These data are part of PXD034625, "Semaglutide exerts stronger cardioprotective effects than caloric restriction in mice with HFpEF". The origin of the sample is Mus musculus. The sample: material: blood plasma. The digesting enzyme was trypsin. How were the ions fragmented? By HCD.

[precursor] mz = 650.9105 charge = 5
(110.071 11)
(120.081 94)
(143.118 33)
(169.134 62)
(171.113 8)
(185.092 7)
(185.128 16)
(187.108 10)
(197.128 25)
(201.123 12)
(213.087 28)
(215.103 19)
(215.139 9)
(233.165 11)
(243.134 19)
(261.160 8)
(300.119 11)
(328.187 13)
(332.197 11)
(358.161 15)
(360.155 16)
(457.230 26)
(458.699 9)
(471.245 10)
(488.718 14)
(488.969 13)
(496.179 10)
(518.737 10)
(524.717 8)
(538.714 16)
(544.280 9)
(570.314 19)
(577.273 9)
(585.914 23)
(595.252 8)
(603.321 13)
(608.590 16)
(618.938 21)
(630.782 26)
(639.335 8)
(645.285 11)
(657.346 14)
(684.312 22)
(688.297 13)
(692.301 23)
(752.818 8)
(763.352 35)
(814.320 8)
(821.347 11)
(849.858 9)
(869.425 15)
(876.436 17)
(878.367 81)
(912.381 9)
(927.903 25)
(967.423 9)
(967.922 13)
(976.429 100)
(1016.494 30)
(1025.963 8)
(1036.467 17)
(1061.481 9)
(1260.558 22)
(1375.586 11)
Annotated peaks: y5 (603.32), y6 +C(+57.02) (763.35), y7 +I (876.44), y8 +C(+57.02) (1036.47), y8^2 (518.74), y10 +SH (1260.56), y10^2 (630.78), y11 +N(+0.98) (1375.59), y11^2 (688.30), y12^2 +E (752.82), y13^2 +H (821.35), y14^2 +G (849.86), y15^2 +G (878.37), y15^3 (585.91), y16^2 +V (927.90), y16^3 (618.94), y17^2 +P (976.43), y18^2 +V (1025.96), y18^3 (684.31), y19^2 +A (1061.48), b2 +VD (215.10), b3 +L (328.19), b4 +E (457.23), b5 +I (570.31), b6 +S (657.35), b8 +PD (869.43), b9 +F (1016.49), y17-H2O^2 (967.42), y17-NH3^2 (967.92), b6-H2O (639.34), a2 (187.11), AV-CO internal (143.12), VP-CO internal (169.13), AV internal (171.11), SP internal (185.09), LA internal (185.13), VP internal (197.13), IS internal (201.12), PD internal (213.09), LE-CO internal (215.14), FL-CO internal (233.17), LE internal (243.13), FL internal (261.16), SPD internal (300.12), FLA internal (332.20), DLE internal (358.16), PDF internal (360.16), DLEI internal (471.25), PDFLA internal (544.28), PVGGHE internal (577.27), Imm-H (110.07), Imm-F (120.08)
Best candidate: VDLEISPDFLAVPVGGHEN(+0.98)SHC(+57.02)IC(+57.02)GNERK
Confidence: 99%
Modified residues: deamidation on N19, carbamidomethylation on C22 and carbamidomethylation on C24
Calculated monoisotopic mass: 3249.5183 Da
Precursor error: -0.7 ppm
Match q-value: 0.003
Taxon: Mus musculus
Neutral mass: 3249.516 Da
Residues the ladder does not order: V1-D2, P7-D8, S20-H21, G25-K29